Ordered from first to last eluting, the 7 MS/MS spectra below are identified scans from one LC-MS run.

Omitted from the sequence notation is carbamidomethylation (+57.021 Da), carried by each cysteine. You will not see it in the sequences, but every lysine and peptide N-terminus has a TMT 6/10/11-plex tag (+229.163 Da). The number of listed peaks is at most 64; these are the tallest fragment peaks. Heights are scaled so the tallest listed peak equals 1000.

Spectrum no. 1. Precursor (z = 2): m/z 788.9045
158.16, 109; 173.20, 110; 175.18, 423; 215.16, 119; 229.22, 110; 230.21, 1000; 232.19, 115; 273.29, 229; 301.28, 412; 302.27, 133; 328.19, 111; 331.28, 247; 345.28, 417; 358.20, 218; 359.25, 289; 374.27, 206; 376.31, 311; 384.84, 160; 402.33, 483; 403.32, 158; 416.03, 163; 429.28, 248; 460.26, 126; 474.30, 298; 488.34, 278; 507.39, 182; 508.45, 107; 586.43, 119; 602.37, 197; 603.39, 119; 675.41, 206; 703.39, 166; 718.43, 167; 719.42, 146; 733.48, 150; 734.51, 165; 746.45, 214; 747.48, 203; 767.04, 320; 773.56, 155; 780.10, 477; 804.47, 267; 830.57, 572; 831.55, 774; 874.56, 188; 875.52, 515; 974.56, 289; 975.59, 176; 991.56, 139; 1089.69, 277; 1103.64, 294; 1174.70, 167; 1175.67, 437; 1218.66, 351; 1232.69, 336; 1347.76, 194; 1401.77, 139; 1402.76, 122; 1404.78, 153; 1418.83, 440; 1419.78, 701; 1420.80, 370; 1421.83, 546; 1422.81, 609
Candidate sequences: {"EENTTAVEEIGR": "high"}
Modifications: only the fixed ones
Calculated monoisotopic mass: 1575.7943 Da
Matched intensity: 39%
Bond coverage: 11 of 11
Interpreted peaks:
| m/z | ion |
|---|---|
| 875.52 | b6+ |
| 780.10 | precursor-H2O++ |
| 175.18 | y1+ |
| 345.28 | y3+ |
| 1218.66 | y11+ |
| 1232.69 | b9+ |
| 474.30 | y4+ |
| 1103.64 | b8+ |
| 359.25 | b1+ |
| 974.56 | b7+ |
| 488.34 | b2+ |
| 1089.69 | y10+ |
| 804.47 | b5+ |
| 331.28 | a1+ |
| 675.41 | a4+ |
| 602.37 | b3+ |
| 874.56 | y8+ |
| 975.59 | y9+ |
| 703.39 | b4+ |
| 773.56 | y7+ |
| 460.26 | a2+ |
| 1402.76 | b11+ |
| 603.39 | y5+ |
| 586.43 | y5-NH3+ |
| 215.16 | y2-NH3+ |
| 232.19 | y2+ |
| 328.19 | y3-NH3+ |
| 158.16 | y1-NH3+ |

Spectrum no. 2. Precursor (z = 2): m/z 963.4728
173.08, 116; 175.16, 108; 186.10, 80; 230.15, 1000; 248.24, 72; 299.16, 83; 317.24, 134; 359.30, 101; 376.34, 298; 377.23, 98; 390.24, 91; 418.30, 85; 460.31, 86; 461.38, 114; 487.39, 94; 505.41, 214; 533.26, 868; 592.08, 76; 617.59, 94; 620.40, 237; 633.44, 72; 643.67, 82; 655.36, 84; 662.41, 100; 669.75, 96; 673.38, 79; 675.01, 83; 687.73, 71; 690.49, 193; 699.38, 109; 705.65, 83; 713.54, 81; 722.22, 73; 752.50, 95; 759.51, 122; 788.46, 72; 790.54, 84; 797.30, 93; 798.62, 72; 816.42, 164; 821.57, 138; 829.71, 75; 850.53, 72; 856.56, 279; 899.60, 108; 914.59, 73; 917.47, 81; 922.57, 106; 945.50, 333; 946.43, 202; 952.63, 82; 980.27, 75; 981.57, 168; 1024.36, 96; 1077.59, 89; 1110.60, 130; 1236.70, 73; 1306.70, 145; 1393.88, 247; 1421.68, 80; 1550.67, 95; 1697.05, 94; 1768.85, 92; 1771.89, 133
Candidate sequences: {"STDSPVECMGQEK": "high"}
Modifications: only the fixed ones
Calculated monoisotopic mass: 1924.9276 Da
Matched intensity: 52%
Bond coverage: 11 of 12
Interpreted peaks:
| m/z | ion |
|---|---|
| 533.26 | b3+ |
| 945.50 | b7+ |
| 376.34 | y1+ |
| 1393.88 | y10+ |
| 620.40 | b4+ |
| 505.41 | y2+ or a3+ |
| 946.43 | b7+ isotope |
| 690.49 | y4+ |
| 981.57 | y6+ |
| 816.42 | b6+ |
| 1306.70 | y9+ |
| 821.57 | y5+ |
| 317.24 | b1+ |
| 1110.60 | y7+ |
| 699.38 | b5-H2O+ |
| 359.30 | y1-NH3+ |
| 377.23 | y1+ isotope |
| 1550.67 | b12+ |
| 487.39 | y2-H2O+ |
| 390.24 | a2+ |
| 1077.59 | a8+ |
| 418.30 | b2+ |
| 1421.68 | b11+ |
| 673.38 | y4-NH3+ |
| 1236.70 | b9+ |
| 633.44 | y3+ |
| 788.46 | a6+ |
| 798.62 | b6-H2O+ |

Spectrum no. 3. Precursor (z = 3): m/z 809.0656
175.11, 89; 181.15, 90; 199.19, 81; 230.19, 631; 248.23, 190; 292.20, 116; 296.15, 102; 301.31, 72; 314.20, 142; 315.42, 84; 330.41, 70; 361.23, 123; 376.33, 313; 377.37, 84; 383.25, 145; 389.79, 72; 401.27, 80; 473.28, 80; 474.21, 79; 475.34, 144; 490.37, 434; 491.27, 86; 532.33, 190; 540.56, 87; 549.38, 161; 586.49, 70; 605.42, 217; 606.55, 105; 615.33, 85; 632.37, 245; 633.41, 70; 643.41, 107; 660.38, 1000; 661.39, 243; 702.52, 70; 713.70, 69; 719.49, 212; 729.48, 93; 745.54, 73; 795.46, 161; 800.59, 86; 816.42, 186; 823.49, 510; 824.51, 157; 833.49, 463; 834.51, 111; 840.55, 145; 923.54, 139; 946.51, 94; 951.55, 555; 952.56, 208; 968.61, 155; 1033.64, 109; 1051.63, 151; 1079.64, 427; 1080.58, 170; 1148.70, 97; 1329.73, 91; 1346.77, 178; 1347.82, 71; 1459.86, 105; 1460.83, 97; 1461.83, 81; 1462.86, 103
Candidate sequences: {"MNGQYQQPTDSLNNDNK": "high"}
Modifications: only the fixed ones
Calculated monoisotopic mass: 2424.1745 Da
Matched intensity: 70%
Bond coverage: 15 of 16
Interpreted peaks:
| m/z | ion |
|---|---|
| 660.38 | b4+ |
| 951.55 | b6+ |
| 823.49 | b5+ |
| 833.49 | y5+ |
| 490.37 | y2+ |
| 1079.64 | b7+ |
| 376.33 | y1+ |
| 632.37 | a4+ |
| 661.39 | b4+ isotope |
| 605.42 | y3+ |
| 719.49 | y4+ |
| 952.56 | b6+ isotope |
| 532.33 | b3+ |
| 816.42 | y5-NH3+ |
| 1346.77 | y10+ |
| 1080.58 | b7+ isotope |
| 795.46 | a5+ |
| 824.51 | b5+ isotope |
| 968.61 | b15++ |
| 1051.63 | a7+ |
| 475.34 | b2+ |
| 923.54 | a6+ |
| 361.23 | b1+ |
| 834.51 | y5+ isotope |
| 1033.64 | y7+ |
| 643.41 | b4-NH3+ |
| 606.55 | y3+ isotope |
| 1148.70 | y8+ |
| 946.51 | y6+ |
| 1329.73 | y10-NH3+ |
| 181.15 | b1++ |
| 491.27 | y2+ isotope |
| 377.37 | y1+ isotope |
| 473.28 | y2-NH3+ |
| 1347.82 | y10+ isotope |
| 702.52 | y4-NH3+ |

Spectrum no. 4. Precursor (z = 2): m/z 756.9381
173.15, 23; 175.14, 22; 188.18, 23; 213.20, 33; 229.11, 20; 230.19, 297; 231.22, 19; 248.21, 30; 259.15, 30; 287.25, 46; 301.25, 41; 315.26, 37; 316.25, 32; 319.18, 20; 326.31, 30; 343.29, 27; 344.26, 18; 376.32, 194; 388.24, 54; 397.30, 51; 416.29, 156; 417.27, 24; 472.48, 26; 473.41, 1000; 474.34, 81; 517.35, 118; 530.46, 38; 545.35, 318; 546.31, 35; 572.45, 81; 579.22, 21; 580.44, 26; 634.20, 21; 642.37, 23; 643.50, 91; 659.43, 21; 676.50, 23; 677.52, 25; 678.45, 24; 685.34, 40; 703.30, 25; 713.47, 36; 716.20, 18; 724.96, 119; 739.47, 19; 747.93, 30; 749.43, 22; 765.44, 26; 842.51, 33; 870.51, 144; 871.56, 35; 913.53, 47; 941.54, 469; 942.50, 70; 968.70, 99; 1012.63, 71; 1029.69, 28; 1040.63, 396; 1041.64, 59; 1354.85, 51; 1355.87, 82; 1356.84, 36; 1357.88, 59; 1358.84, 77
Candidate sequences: {"GEEPDIAVPK": "high"}
Modifications: only the fixed ones
Calculated monoisotopic mass: 1511.8601 Da
Matched intensity: 68%
Bond coverage: 8 of 9
Interpreted peaks:
| m/z | ion |
|---|---|
| 473.41 | y2+ |
| 941.54 | b7+ |
| 1040.63 | b8+ |
| 545.35 | b3+ |
| 376.32 | y1+ |
| 416.29 | b2+ |
| 870.51 | b6+ |
| 517.35 | a3+ |
| 968.70 | y7+ |
| 643.50 | y4+ |
| 572.45 | y3+ |
| 474.34 | y2+ isotope |
| 1012.63 | a8+ |
| 942.50 | b7+ isotope |
| 1041.64 | b8+ isotope |
| 388.24 | a2+ |
| 913.53 | a7+ |
| 287.25 | b1+ |
| 546.31 | b3+ isotope |
| 842.51 | a6+ |
| 417.27 | b2+ isotope |
| 642.37 | b4+ |

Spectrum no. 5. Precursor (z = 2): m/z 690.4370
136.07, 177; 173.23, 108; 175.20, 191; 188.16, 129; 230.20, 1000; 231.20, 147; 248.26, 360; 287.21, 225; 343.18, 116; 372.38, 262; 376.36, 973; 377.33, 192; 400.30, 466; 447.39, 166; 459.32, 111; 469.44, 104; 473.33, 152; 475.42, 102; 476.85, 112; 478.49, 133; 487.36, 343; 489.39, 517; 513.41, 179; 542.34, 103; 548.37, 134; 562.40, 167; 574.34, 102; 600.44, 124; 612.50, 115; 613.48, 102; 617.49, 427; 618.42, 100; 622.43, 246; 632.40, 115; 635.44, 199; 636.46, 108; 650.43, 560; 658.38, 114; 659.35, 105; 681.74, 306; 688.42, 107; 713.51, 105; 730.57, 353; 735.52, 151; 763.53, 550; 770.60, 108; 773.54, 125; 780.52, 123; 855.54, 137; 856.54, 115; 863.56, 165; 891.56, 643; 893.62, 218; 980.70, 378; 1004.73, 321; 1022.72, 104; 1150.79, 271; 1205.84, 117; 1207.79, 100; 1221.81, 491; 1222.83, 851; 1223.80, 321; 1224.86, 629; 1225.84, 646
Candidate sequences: {"GLSYLQLK": "high"}
Modifications: only the fixed ones
Calculated monoisotopic mass: 1378.8590 Da
Matched intensity: 50%
Bond coverage: 7 of 7
Interpreted peaks:
| m/z | ion |
|---|---|
| 376.36 | y1+ |
| 891.56 | b6+ |
| 650.43 | b4+ |
| 763.53 | b5+ |
| 489.39 | y2+ |
| 400.30 | b2+ |
| 617.49 | y3+ |
| 980.70 | y6+ |
| 730.57 | y4+ |
| 487.36 | b3+ |
| 1004.73 | b7+ |
| 681.74 | precursor-H2O++ |
| 372.38 | a2+ |
| 622.43 | a4+ |
| 287.21 | b1+ |
| 893.62 | y5+ |
| 377.33 | y1+ isotope |
| 136.07 | imm. Y |
| 447.39 | y5++ |
| 863.56 | a6+ |
| 735.52 | a5+ |
| 600.44 | y3-NH3+ |
| 632.40 | b4-H2O+ |
| 459.32 | a3+ |
| 713.51 | y4-NH3+ |
| 469.44 | b3-H2O+ |
| 618.42 | y3+ isotope |

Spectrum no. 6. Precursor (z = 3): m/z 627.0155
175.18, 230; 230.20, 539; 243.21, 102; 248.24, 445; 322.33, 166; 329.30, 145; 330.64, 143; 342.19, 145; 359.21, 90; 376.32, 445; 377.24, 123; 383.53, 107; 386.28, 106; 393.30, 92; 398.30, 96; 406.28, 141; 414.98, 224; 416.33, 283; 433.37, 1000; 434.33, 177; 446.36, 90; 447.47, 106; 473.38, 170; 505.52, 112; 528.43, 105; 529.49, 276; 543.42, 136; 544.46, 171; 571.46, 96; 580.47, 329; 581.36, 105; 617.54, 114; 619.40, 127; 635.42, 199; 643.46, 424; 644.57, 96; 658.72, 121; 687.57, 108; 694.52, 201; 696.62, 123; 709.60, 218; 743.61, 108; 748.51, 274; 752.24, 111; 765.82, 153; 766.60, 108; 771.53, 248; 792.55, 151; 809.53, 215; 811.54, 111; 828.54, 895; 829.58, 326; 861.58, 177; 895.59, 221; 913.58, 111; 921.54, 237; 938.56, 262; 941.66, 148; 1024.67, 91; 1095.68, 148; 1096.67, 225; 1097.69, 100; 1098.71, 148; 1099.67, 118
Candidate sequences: {"VSLNQGIEDNFGK": "high"}
Modifications: only the fixed ones
Calculated monoisotopic mass: 1878.0253 Da
Matched intensity: 49%
Bond coverage: 12 of 12
Interpreted peaks:
| m/z | ion |
|---|---|
| 433.37 | y2+ |
| 828.54 | b6+ |
| 376.32 | y1+ |
| 643.46 | b4+ |
| 580.47 | y3+ |
| 829.58 | b6+ isotope |
| 416.33 | b2+ |
| 529.49 | b3+ |
| 938.56 | y6+ |
| 771.53 | b5+ |
| 921.54 | y6-NH3+ |
| 414.98 | b6++ |
| 809.53 | y5+ |
| 694.52 | y4+ |
| 434.33 | y2+ isotope |
| 941.66 | b7+ |
| 329.30 | b1+ |
| 377.24 | y1+ isotope |
| 743.61 | b12-H2O++ or a5+ |
| 581.36 | y3+ isotope |
| 644.57 | b4+ isotope |
| 398.30 | b2-H2O+ |

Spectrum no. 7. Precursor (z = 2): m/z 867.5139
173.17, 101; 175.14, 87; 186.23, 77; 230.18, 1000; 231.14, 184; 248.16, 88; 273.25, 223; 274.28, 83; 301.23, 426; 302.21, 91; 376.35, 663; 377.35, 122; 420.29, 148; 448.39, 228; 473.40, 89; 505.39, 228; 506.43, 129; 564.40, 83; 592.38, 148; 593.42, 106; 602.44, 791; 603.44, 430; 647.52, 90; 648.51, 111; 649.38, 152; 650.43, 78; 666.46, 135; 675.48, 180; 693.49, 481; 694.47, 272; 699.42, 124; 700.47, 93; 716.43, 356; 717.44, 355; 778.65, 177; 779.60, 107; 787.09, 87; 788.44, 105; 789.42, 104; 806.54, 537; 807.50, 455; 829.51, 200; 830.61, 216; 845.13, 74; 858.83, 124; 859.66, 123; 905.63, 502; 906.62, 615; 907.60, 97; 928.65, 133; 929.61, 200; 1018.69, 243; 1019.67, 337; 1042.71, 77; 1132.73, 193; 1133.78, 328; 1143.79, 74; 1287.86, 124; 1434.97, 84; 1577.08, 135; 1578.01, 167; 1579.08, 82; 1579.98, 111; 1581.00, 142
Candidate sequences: {"AFGSTIVINPEK": "high"}
Modifications: only the fixed ones
Calculated monoisotopic mass: 1733.0129 Da
Matched intensity: 47%
Bond coverage: 9 of 11
Interpreted peaks:
| m/z | ion |
|---|---|
| 602.44 | y3+ |
| 376.35 | y1+ |
| 806.54 | b6+ |
| 905.63 | b7+ |
| 693.49 | b5+ |
| 301.23 | b1+ |
| 716.43 | y4+ |
| 694.47 | b5+ isotope |
| 1018.69 | b8+ |
| 505.39 | b3+ or y2+ |
| 448.39 | b2+ |
| 273.25 | a1+ |
| 829.51 | y5+ |
| 1132.73 | b9+ |
| 675.48 | b5-H2O+ |
| 420.29 | a2+ |
| 592.38 | b4+ |
| 928.65 | y6+ |
| 699.42 | y4-NH3+ |
| 858.83 | precursor-H2O++ |
| 377.35 | y1+ isotope |
| 788.44 | b6-H2O+ |
| 564.40 | a4+ |

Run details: The sample was obtained from Homo sapiens. Digest: trypsin. The spectra come from Orbitrap Fusion, and fragmentation was by HCD. Fragment m/z values are accurate only to about 0.5.